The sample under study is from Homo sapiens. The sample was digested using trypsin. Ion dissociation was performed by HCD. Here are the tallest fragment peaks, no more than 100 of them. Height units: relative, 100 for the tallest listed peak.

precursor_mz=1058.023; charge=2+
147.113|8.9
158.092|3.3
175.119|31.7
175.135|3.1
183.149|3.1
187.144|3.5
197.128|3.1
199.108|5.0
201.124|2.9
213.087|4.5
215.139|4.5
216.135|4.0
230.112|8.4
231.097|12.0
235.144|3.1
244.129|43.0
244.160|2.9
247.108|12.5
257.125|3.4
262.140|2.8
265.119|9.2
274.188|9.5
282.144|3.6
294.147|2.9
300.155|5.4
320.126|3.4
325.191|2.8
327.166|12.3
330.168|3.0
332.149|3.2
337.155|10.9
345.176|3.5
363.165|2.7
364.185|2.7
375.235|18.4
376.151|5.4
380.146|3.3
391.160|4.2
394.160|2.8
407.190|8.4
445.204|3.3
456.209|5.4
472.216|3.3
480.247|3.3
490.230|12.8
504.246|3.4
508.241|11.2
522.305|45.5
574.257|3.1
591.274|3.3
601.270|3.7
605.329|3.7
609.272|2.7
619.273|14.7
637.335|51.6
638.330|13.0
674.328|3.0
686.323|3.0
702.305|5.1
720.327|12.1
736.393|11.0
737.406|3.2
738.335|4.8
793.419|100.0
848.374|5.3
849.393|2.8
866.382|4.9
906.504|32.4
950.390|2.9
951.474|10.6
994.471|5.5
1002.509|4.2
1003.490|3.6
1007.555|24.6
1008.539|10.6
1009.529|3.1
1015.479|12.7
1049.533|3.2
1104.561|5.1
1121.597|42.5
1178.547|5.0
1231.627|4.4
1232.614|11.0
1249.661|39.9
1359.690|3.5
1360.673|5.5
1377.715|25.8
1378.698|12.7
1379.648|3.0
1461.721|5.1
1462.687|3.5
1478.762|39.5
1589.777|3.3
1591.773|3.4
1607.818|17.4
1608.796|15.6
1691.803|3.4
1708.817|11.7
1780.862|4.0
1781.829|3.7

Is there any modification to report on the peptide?
No modifications to list.

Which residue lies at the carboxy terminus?
R = arginine.

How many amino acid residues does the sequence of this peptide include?
Its length is 19 residues.

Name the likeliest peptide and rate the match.
* SGVYTETQQNTIGVDFTVR 0.99

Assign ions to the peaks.
mz,ion
175.12,y1
274.19,y2
375.24,y3
522.31,y4
637.34,y5
736.39,y6
793.42,y7
906.50,y8
1007.56,y9
1121.60,y10
1249.66,y11
1377.72,y12
1478.76,y13
1607.82,y14
244.13,b3
407.19,b4
508.24,b5
738.34,b7
866.38,b8
1379.65,b13
158.09,y1-17
1104.56,y10-17
1359.69,y12-18
1360.67,y12-17
1461.72,y13-17
1589.78,y14-18
490.23,b5-18
619.27,b6-18
720.33,b7-18
848.37,b8-18
216.14,a3
480.25,a5
187.14,int(TI-28)
197.13,int(TI-18)
201.12,int(TV)
213.09,int(TE-18)
215.14,int(TI)
230.11,int(TQ)
231.10,int(TE)
247.11,int(YT-18)
257.13,int(QQ)
265.12,int(YT)
364.19,int(VYT)
376.15,int(YTE-18)
394.16,int(YTE)
472.22,int(TQQN)

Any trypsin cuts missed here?
Missed sites: 0.

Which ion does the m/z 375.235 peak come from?
Ion: y3. m/z: 375.235. Corresponds to the last 3 residues (TVR), charge 1+.

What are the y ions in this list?
y1, y2, y3, y4, y5, y6, y7, y8, y9, y10, y11, y12, y13 and y14.